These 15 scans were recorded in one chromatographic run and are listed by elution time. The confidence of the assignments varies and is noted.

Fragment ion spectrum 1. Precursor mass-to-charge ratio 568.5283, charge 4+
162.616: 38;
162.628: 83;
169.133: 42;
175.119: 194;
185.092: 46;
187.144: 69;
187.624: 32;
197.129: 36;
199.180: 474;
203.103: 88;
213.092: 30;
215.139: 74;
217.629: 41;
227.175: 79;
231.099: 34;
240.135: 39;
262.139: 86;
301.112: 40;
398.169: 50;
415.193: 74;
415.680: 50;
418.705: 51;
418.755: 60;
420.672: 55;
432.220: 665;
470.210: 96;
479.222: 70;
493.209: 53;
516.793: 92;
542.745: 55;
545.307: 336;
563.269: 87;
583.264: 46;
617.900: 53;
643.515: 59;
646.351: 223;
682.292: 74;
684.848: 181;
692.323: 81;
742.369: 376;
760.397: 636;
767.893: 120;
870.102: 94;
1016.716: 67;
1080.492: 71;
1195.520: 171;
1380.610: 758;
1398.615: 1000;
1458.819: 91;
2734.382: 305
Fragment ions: 1398.615 is b12 | 1380.610 is b12-18 | 432.220 is y3 | 760.397 is y6 | 545.307 is y4 | 646.351 is y5 | 175.119 is y1 | 1195.520 is b10-18 | 767.893 is y13-17(2+) | 203.103 is a2 | 415.193 is y3-17 | 215.139 is internal TL | 1080.492 is b9-18 | 187.144 is internal TL-28 | 493.209 is b8(2+) | 415.680 is b7-18(2+) | 301.112 is internal DQG | 197.129 is internal TL-18 | 231.099 is b2
Rank 1: ETQSHHQHIDQGINTLQER
Probability: 90%
Also possible: none

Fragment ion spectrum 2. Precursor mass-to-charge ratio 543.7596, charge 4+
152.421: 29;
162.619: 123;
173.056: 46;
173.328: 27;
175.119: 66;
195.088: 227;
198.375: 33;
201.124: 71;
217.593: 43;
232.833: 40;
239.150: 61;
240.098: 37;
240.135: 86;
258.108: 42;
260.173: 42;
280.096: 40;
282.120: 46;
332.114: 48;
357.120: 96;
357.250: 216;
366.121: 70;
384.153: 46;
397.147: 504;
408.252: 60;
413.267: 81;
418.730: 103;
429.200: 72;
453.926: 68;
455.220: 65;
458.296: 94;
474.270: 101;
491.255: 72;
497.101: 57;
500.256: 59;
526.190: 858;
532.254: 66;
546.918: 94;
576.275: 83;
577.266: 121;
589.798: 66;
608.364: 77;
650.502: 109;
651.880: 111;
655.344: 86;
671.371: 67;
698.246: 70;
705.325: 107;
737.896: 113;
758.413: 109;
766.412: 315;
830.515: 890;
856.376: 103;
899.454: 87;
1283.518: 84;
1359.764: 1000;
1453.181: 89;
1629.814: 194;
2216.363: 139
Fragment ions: 1359.764 is y12 | 830.515 is y7 | 526.190 is b5 | 397.147 is b4 | 766.412 is y14(2+) | 195.088 is b2 | 357.250 is y3 | 1629.814 is y15-17 | 737.896 is y13(2+) | 651.880 is y11(2+) | 474.270 is internal PFKT | 458.296 is y4 | 608.364 is y10(2+) | 698.246 is b7 | 453.926 is y12(3+) | 173.056 is internal DG | 282.120 is b3 | 258.108 is internal EQ | 240.098 is internal EQ-18
Rank 1: HGSDEDGDGSEQKPFKTPLK
Probability: 99%
Also possible: none

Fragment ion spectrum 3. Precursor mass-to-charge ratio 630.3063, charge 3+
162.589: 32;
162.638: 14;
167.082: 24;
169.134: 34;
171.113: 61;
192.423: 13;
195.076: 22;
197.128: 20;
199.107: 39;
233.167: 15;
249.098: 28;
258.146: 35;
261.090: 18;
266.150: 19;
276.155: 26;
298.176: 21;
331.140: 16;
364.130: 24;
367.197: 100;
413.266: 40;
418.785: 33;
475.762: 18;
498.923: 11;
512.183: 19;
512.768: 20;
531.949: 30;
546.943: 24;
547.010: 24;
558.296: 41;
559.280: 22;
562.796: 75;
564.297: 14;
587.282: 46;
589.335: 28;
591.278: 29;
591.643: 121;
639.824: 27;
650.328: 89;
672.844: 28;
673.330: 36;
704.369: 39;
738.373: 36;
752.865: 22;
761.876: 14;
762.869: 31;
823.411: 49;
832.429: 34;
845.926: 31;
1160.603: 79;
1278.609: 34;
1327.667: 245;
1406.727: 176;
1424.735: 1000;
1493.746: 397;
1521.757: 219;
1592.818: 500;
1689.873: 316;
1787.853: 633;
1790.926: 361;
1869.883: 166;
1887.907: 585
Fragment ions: 1424.735 is y12 | 1787.853 is y15 | 1592.818 is y14-98 | 1493.746 is y13-98 | 1689.873 is y15-98 | 1406.727 is y12-18 | 367.197 is b4-98 | 171.113 is a2 | 199.107 is b2 | 258.146 is y2-18 | 169.134 is internal PV-28 | 276.155 is y2 | 559.280 is y9(2+) | 298.176 is b3 | 197.128 is internal PV
Rank 1: TPVS[+79.9663]PPLSPDRKEEEK
Probability: 90%
Also possible: none

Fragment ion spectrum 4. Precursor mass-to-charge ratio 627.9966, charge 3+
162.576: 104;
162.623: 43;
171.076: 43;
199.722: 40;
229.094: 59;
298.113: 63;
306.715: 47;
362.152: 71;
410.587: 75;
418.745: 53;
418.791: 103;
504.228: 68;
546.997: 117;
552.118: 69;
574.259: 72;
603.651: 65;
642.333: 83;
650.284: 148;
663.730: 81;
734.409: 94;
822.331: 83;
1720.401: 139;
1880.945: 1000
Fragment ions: 734.409 is y16(2+) | 642.333 is y14(2+) | 298.113 is b3-18 | 229.094 is b2
Rank 1: NNSVALGTGGGEGTLGRPPK
Probability: 60%
Also possible: another sequence or form (40%)

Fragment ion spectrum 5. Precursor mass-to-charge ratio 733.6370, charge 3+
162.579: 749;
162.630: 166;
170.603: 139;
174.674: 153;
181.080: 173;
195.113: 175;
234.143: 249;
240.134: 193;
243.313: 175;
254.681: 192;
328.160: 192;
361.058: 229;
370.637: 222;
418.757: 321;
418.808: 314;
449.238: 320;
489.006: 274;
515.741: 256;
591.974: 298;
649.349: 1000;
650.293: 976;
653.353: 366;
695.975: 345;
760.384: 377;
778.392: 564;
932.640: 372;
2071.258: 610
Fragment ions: 649.349 is y7 | 778.392 is y8 | 760.384 is y8-18 | 449.238 is y5 | 234.143 is y2
Rank 1: KS[+79.9663]SSFEDTDTDQESLSGASK
Probability: 15%
Also possible: KSSS[+79.9663]FEDTDTDQESLSGASK (15%); KSS[+79.9663]SFEDTDTDQESLSGASK (10%); KSSSFEDT[+79.9663]DTDQESLSGASK (10%); another sequence or form (50%)
The fragments leave the site open.

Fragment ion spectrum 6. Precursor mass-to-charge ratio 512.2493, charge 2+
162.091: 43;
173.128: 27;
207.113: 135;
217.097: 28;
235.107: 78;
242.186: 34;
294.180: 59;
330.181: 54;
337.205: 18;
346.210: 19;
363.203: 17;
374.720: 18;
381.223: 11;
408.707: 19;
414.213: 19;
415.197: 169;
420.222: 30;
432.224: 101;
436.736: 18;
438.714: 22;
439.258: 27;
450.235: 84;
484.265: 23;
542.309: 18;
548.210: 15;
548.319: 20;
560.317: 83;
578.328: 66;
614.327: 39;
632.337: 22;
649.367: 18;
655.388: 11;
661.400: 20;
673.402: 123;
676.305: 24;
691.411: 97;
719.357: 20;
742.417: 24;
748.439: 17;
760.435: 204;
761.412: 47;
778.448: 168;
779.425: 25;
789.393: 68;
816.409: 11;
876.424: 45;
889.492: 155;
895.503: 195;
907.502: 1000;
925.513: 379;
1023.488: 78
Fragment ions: 778.448 is y7-98 | 207.113 is a2 | 691.411 is y6-98 | 450.235 is y4-98 | 235.107 is b2 | 1023.488 is prec | 789.393 is y6 | 578.328 is y5-98 | 294.180 is y2 | 330.181 is b3-18 | 876.424 is y7 | 217.097 is b2-18 | 676.305 is y5 | 632.337 is b6-98 | 438.714 is y7(2+) | 346.210 is y6-98(2+) | 363.203 is y3-98 | 548.210 is y4
Rank 1: FSLKSS[+79.9663]FK
Probability: 75%
Also possible: FSLKS[+79.9663]SFK (25%)
The fragments leave the site open.

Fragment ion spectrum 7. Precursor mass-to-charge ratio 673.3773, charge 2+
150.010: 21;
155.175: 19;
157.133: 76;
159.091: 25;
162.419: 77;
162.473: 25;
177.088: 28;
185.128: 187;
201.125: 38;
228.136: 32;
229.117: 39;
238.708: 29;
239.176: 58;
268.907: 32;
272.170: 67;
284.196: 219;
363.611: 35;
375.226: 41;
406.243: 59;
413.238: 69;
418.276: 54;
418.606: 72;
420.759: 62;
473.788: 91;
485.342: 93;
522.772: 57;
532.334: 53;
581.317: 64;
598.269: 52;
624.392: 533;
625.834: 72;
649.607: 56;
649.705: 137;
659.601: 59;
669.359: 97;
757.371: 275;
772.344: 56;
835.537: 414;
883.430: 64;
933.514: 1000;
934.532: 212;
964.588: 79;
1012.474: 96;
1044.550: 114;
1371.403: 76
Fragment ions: 933.514 is y8 | 624.392 is prec-98(2+) | 835.537 is y8-98 | 284.196 is b3 | 185.128 is b2 | 1044.550 is y9-18 | 485.342 is y4 | 964.588 is y9-98 | 157.133 is a2 | 413.238 is b4 | 581.317 is y10(2+) | 522.772 is y9-18(2+) | 418.276 is y8-98(2+) | 229.117 is internal VE | 201.125 is internal VE-28
Rank 1: ALVEPIAS[+79.9663]PLKK
Probability: 90%
Also possible: none

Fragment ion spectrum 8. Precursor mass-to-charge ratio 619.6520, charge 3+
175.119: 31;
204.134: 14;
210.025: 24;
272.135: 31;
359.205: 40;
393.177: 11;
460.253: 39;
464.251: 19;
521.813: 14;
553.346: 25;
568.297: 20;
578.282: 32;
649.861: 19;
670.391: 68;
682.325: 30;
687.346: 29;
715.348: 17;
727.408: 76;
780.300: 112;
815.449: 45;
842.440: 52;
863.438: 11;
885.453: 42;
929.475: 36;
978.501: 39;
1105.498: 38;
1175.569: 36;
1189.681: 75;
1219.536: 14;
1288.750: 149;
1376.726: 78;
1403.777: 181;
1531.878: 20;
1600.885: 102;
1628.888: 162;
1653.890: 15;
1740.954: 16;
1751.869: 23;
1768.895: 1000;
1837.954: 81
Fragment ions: 1768.895 is y15-17 | 1403.777 is y12 | 1288.750 is y11 | 1600.885 is y14-18 | 1189.681 is y10 | 175.119 is y1 | 553.346 is y5 | 1531.878 is y13 | 521.813 is y9(2+)
Rank 1: AS[+79.9663]SKDVFYVARPPLAR
Probability: 55%
Also possible: ASS[+79.9663]KDVFYVARPPLAR (35%)
The fragments leave the site open.

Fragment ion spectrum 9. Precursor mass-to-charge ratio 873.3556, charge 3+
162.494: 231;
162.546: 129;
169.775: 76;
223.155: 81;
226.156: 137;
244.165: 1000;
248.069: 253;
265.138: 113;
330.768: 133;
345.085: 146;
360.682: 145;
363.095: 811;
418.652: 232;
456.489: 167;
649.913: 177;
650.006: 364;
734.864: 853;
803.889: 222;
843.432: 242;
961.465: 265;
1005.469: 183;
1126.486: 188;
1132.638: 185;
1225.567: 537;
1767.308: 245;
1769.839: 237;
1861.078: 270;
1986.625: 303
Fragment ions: 244.165 is y2 | 734.864 is y13(2+) | 363.095 is b3 | 248.069 is b2 | 345.085 is b3-18 | 226.156 is y2-18
Rank 1: C[+57.0215]SDMSDLSSS[+79.9663]PPGPYHQDAYVPK
Probability: 30%
Also possible: C[+57.0215]SDMSDLS[+79.9663]SSPPGPYHQDAYVPK (10%); C[+57.0215]SDMSDLSS[+79.9663]SPPGPYHQDAYVPK (10%); C[+57.0215]SDMS[+79.9663]DLSSSPPGPYHQDAYVPK (5%); another sequence or form (45%)
The fragments leave the site open.

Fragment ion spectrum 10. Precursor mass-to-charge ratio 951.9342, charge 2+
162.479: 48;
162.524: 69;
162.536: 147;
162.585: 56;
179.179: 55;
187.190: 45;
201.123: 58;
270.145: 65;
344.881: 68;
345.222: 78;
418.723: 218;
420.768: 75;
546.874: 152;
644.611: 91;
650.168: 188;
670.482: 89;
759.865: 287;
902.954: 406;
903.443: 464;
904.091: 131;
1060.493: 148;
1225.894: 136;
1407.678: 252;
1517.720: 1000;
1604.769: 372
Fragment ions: 1517.720 is y12-18 | 902.954 is prec-98(2+) | 1604.769 is y13-98 | 759.865 is y12-17(2+) | 1407.678 is y11 | 1060.493 is y8 | 270.145 is b3-98 | 201.123 is b2
Rank 1: SLS[+79.9663]QPLHSEYTELYR
Probability: 80%
Also possible: S[+79.9663]LSQPLHSEYTELYR (10%)
The fragments leave the site open.

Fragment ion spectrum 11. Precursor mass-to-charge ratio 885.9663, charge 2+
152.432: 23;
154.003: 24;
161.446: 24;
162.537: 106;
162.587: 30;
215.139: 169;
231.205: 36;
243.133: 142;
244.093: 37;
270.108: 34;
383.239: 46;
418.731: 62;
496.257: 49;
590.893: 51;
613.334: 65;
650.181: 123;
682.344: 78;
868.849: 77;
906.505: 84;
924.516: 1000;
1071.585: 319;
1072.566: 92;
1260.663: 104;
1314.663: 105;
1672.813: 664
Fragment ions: 924.516 is y8 | 1071.585 is y9 | 215.139 is a2 | 243.133 is b2 | 1314.663 is y11 | 906.505 is y8-18 | 682.344 is b6-18 | 613.334 is y5 | 383.239 is y3 | 244.093 is internal NE
Rank 1: ELLTNEFPTLTEHVK
Probability: 90%
Also possible: none

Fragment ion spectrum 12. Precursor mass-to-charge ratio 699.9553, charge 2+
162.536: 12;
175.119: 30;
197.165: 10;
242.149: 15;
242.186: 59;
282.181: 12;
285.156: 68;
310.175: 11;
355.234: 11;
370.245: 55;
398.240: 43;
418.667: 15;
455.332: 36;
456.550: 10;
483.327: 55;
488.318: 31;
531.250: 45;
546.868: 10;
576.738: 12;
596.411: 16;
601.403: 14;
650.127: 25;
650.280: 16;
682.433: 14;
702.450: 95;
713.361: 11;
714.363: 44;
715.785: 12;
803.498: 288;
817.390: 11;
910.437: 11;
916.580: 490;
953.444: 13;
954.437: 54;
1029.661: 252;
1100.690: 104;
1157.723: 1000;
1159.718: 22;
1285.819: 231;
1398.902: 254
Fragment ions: 1157.723 is y11 | 916.580 is y8 | 803.498 is y7 | 1398.902 is prec | 1029.661 is y9 | 1285.819 is y12 | 702.450 is y6 | 242.186 is b2 | 483.327 is b5 | 370.245 is b4 | 455.332 is a5 | 488.318 is y4 | 175.119 is y1 | 596.411 is b6 | 242.149 is internal GAI | 601.403 is y5 | 282.181 is b3-17 | 355.234 is internal GAIL
Rank 1: LKGAILTTLLVTR
Probability: 99%
Also possible: none

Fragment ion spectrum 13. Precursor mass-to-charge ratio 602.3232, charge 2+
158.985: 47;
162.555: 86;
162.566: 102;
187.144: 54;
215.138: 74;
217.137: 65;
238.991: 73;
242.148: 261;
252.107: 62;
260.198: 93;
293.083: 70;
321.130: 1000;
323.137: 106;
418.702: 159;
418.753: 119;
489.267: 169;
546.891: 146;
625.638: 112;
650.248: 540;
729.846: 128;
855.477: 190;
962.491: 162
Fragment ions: 242.148 is b3 | 489.267 is y4 | 962.491 is y8 | 260.198 is y2
Rank 1: GALTQMINDLK
Probability: 90%
Also possible: none

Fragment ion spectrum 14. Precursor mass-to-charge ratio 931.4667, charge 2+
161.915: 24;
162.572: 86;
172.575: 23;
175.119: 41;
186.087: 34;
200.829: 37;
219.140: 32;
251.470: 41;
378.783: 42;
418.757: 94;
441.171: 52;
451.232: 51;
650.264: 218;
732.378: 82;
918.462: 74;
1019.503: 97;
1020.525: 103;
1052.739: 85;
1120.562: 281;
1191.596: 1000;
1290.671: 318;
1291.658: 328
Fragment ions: 1191.596 is y10 | 1290.671 is y11 | 1120.562 is y9 | 1019.503 is y8 | 732.378 is y6 | 918.462 is y7 | 441.171 is b5-18 | 175.119 is y1 | 186.087 is internal GQ
Rank 1: DASGQLVATTWEDVLTR
Probability: 90%
Also possible: none

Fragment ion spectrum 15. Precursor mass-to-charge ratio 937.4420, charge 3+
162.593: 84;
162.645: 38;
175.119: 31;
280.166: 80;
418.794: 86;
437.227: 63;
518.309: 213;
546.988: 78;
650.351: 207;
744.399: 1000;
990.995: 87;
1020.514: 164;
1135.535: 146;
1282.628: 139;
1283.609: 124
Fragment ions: 744.399 is y6 | 518.309 is y4 | 1020.514 is y8 | 1135.535 is y9 | 437.227 is y7(2+) | 175.119 is y1
Rank 1: TSS[+79.9663]PLLSSHPNDIVFDFEPEPVFR
Probability: 45%
Also possible: TSSPLLS[+79.9663]SHPNDIVFDFEPEPVFR (10%); TSSPLLSS[+79.9663]HPNDIVFDFEPEPVFR (10%); TS[+79.9663]SPLLSSHPNDIVFDFEPEPVFR (10%); another sequence or form (25%)
The fragments leave the site open.

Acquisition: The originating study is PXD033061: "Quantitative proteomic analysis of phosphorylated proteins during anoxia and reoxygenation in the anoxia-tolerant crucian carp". Sampled organism(s): Carassius carassius. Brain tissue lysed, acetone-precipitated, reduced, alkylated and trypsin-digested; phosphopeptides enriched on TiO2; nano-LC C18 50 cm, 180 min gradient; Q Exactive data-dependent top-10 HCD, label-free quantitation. Recorded for this sample: material: brain; extract: phosphopeptides (TiO2 enrichment). Digestion of the proteins employed trypsin. The spectra were recorded on Q Exactive.